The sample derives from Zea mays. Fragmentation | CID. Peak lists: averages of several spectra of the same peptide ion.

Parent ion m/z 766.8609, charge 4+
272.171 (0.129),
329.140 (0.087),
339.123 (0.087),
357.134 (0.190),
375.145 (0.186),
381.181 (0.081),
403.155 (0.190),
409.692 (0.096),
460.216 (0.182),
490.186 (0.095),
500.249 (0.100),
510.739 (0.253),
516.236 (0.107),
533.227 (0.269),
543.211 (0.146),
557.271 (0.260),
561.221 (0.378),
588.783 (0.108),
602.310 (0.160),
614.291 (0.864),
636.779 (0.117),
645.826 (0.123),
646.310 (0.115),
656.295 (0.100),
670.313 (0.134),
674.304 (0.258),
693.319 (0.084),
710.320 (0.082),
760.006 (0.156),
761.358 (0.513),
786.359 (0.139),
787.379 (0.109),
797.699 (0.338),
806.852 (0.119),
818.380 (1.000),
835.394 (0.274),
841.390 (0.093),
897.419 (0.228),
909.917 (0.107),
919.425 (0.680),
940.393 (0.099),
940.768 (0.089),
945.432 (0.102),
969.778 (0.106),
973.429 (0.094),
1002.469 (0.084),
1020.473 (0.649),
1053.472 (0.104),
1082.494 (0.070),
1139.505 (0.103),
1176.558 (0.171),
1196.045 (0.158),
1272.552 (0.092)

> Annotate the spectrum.
y4 at 500.25, y5 +G at 557.27, y6 +G at 614.29, y7 +F at 761.36, y7++ at 381.18, y8 +G at 818.38, y8++ at 409.69, y9 +T at 919.43, y9++ at 460.22, y10 +T at 1020.47, y10++ at 510.74, y12 +GV at 1176.56, y12++ at 588.78, y13++ +Y at 670.31, y17++ at 841.39, y18++ +H at 909.92, y19++ +A at 945.43, y22++ +DC[Carbamidomethyl]I at 1139.51, y22+++ at 760.01, y23++ +L at 1196.05, y23+++ at 797.70, y24+++ +I at 835.39, y25+++ +W at 897.42, b4 at 375.15, b5 +W at 561.22, b6 +I at 674.30, b7 +L at 787.38, b15++ at 806.85, b18++ +IYG at 973.43, y10-H2O at 1002.47, b4-H2O at 357.13, b5-H2O at 543.21, b6-H2O at 656.30, a5 at 533.23, a6 at 646.31, int SEW at 403.16, int SSEW at 490.19, int SEWI at 516.24

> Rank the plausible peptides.
ASSEWILDC[Carbamidomethyl]IAHGGDIYGVTTGFGGTSHR (almost certain, 99%)

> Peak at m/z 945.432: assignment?
It is y19++ at m/z 945.432: the last 19 residues (AHGGDIYGVTTGFGGTSHR), charge 2+.